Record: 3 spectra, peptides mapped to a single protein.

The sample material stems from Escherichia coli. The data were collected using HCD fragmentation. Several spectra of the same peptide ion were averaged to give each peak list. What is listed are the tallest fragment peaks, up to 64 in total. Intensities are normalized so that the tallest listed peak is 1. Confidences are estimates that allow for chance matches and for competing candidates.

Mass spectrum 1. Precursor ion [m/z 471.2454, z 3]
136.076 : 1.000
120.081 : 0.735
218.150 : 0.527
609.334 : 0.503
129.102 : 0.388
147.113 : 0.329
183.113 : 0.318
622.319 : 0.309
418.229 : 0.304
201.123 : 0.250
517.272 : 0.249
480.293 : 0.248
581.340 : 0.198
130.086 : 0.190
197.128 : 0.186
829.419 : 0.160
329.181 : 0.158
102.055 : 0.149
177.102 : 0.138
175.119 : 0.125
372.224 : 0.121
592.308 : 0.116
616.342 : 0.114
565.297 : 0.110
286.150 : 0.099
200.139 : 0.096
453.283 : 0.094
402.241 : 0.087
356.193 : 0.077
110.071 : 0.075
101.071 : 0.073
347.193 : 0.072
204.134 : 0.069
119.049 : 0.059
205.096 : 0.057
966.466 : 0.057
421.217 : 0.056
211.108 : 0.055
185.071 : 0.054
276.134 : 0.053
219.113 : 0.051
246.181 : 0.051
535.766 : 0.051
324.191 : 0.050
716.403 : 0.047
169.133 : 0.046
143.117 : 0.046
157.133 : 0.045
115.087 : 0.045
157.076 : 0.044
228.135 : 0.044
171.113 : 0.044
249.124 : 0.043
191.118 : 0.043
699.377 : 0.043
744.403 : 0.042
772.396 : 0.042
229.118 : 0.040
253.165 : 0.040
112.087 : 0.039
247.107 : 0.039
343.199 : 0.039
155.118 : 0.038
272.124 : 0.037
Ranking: {"EVLREYGFAEAK": "99%"}
Fragment annotation:
147.113 → y1
218.150 → y2
347.193 → y3
418.229 → y4
565.297 → y5
622.319 → y6
535.766 → y9²⁺
592.308 → y10²⁺
229.118 → b2
129.102 → y1-H2O
130.086 → y1-NH3
200.139 → y2-H2O
329.181 → y3-H2O
211.108 → b2-H2O
324.191 → b3-H2O
480.293 → b4-H2O
609.334 → b5-H2O
772.396 → b6-H2O
829.419 → b7-H2O
102.055 → a1
201.123 → a2
177.102 → GF-CO internal
191.118 → FA-CO internal
205.096 → GF internal
219.113 → FA internal
272.124 → AEA internal
276.134 → GFA internal
286.150 → RE internal
112.087 → immonium R-NH3
120.081 → immonium F
136.076 → immonium Y

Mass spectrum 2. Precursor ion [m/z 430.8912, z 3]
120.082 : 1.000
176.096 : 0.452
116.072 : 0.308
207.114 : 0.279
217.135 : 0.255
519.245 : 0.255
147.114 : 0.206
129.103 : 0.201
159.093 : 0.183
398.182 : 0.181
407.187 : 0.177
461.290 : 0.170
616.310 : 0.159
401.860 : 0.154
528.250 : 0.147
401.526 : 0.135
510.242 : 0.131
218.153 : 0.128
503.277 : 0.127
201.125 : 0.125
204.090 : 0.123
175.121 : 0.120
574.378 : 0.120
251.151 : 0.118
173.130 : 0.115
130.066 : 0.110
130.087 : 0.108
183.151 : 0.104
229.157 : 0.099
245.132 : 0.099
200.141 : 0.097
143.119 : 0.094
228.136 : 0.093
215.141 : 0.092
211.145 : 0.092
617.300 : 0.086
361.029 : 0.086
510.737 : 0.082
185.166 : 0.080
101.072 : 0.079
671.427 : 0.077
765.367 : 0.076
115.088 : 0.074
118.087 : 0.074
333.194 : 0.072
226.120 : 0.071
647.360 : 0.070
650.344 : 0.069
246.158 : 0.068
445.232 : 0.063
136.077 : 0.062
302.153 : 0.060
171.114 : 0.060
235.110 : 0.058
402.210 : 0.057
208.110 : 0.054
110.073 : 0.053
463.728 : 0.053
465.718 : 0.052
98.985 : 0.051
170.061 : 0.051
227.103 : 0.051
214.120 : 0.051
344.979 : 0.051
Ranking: {"GAVNLADFAWAR": "99%"}
Fragment annotation:
175.121 → y1
246.158 → y2
503.277 → y4
650.344 → y5
765.367 → y6
228.136 → b3
208.110 → y3-NH3²⁺
101.072 → a2
200.141 → a3
120.082 → immonium F
159.093 → immonium W

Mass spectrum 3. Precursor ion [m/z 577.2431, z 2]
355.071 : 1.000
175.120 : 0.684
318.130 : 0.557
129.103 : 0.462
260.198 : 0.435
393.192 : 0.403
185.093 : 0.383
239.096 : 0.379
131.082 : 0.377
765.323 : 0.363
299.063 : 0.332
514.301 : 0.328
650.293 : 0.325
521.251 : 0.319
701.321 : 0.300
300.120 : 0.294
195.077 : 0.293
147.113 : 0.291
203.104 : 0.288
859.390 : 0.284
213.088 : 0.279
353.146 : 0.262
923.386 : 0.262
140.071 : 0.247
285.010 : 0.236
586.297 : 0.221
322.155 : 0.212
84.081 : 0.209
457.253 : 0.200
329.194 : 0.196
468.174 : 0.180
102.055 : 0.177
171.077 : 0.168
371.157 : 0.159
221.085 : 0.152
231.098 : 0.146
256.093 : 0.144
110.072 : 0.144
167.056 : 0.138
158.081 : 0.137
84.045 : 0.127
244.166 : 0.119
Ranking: {"ETGTDEQAM[+15.9949]R": "99%"}
Fragment annotation:
175.120 → y1
322.155 → y2
393.192 → y3
521.251 → y4
650.293 → y5
765.323 → y6
923.386 → y8
231.098 → b2
329.194 → y3-CH4SO
457.253 → y4-CH4SO
586.297 → y5-CH4SO
701.321 → y6-CH4SO
859.390 → y8-CH4SO
213.088 → b2-H2O
371.157 → b4-H2O
102.055 → a1
203.104 → a2
84.045 → immonium E-H2O

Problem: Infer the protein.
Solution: Selenocysteine-specific elongation factor (selB, P14081).

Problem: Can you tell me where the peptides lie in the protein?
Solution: EVLREYGFAEAK (131-142), GAVNLADFAWAR (376-387), ETGTDEQAMR (515-524).

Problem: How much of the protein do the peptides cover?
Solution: 6% of the sequence (34 out of 614 residues).